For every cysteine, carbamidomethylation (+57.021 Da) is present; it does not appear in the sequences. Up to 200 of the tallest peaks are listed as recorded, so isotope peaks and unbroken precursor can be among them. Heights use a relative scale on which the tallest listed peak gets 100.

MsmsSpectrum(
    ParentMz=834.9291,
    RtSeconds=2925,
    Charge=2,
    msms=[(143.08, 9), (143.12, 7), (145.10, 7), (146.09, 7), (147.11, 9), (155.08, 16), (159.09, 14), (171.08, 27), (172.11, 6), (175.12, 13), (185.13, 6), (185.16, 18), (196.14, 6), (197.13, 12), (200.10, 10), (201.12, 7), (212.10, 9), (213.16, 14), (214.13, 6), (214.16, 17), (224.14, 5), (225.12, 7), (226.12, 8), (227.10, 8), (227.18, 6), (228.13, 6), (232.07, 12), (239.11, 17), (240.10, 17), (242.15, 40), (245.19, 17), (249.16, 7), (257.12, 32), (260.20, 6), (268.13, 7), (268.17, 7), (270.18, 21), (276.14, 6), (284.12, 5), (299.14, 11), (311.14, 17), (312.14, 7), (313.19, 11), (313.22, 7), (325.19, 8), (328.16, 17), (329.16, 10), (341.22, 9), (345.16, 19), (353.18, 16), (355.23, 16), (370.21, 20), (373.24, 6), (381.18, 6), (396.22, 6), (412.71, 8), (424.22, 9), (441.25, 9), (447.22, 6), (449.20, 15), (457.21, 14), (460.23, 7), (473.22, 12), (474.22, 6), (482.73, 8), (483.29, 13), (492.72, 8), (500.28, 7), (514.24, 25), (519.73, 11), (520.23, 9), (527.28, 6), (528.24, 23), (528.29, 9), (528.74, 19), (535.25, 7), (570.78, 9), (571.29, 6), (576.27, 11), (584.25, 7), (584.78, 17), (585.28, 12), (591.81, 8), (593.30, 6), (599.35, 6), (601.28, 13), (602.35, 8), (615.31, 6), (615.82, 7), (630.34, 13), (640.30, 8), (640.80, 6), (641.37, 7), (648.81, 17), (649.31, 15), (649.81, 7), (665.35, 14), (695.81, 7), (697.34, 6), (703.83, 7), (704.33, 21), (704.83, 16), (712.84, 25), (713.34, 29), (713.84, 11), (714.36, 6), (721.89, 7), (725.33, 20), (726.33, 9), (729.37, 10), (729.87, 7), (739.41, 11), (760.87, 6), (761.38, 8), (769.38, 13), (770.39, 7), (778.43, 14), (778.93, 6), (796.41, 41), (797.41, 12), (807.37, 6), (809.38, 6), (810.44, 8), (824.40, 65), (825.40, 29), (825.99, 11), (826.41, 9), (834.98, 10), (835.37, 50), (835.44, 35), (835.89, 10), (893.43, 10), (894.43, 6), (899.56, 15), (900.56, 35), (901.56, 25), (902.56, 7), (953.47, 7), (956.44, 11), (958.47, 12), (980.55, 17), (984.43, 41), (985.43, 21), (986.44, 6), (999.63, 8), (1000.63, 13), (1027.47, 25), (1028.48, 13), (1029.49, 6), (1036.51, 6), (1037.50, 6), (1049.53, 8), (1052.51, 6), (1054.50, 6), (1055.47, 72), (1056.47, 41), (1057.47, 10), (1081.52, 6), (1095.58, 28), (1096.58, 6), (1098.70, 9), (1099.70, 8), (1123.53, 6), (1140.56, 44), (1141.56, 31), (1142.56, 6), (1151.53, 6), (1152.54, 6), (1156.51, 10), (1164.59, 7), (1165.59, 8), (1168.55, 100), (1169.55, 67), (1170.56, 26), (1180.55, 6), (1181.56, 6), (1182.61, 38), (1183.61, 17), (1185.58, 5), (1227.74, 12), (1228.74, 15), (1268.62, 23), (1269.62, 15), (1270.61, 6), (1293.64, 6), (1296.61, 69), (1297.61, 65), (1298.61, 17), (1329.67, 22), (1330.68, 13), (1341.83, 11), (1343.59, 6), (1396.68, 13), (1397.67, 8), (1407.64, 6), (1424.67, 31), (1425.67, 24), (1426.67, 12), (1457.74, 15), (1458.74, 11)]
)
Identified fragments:
b11 1168.55
b10 1055.47
b12 1296.61
b11 M+1 1169.55
b12 M+1 1297.61
b8 824.40
a11 1140.56
b10 M+1 1056.47
a8 796.41
b9 984.43
b13 1424.67
a11 M+1 1141.56
b8 M+1 825.40
b13++ M+1 713.34
b11 M+2 1170.56
b5 514.24
b13++ 712.84
a10 1027.47
b13 M+1 1425.67
a12 1268.62
b10++ 528.24
b13-NH3++ 704.33
b9 M+1 985.43
b7 725.33
internal LQQ 370.21
b10++ M+1 528.74
internal CAL 345.16
b12++ 648.81
b11++ 584.78
y2 245.19
b12 M+2 1298.61
y3-H2O 355.23
b13-NH3++ M+1 704.83
b12++ M+1 649.31
a12 M+1 1269.62
b4 457.21
y4-H2O 483.29
a13 1396.68
a10 M+1 1028.48
b14++ 769.38
a8 M+1 797.41
b11++ M+1 585.28
internal CALQ 473.22
b13 M+2 1426.67
b13++ M+2 713.84
b11-NH3++ 576.27
a9 956.44
internal ALQ 313.19
b10-NH3++ 519.73
b10 M+2 1057.47
b7 M+1 726.33
b10-NH3++ M+1 520.23
b8 M+2 826.41
internal ALQQ 441.25
a13 M+1 1397.67
b12-NH3++ 640.30
b9++ 492.72
b14-NH3++ M+1 761.38
b8++ 412.71
b13-H2O++ 703.83
b12++ M+2 649.81
b8-NH3 807.37
b14-NH3++ 760.87
b13-NH3 1407.64
a12 M+2 1270.61
b11-NH3 1151.53
a11 M+2 1142.56
a7 697.34
y2-H2O 227.18
a10 M+2 1029.49
y3 373.24
b11-NH3 M+1 1152.54
b2 214.13
b9 M+2 986.44
internal CALQ M+1 474.22
Proposed peptides:
  GRDQGPNVCALQQIL - 99%
Modifications: only the fixed ones
Cleavages seen: 11 of 14
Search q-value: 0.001
Source protein: Periostin (POSTN, Q15063)
Residues: 36-50
Organism: Homo sapiens
Termini: one end was not made by the enzyme
Residues the ladder does not order: G1-R2, D3-Q4, P6-N7

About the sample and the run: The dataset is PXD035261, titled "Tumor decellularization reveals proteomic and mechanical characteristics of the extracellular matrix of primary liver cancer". The analysed material came from Homo sapiens. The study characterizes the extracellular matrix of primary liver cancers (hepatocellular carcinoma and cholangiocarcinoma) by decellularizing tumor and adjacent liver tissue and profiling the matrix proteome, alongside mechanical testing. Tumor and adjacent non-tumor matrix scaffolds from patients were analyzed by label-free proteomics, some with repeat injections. Digestion protease: trypsin. Instrument: Orbitrap Fusion Lumos, HCD.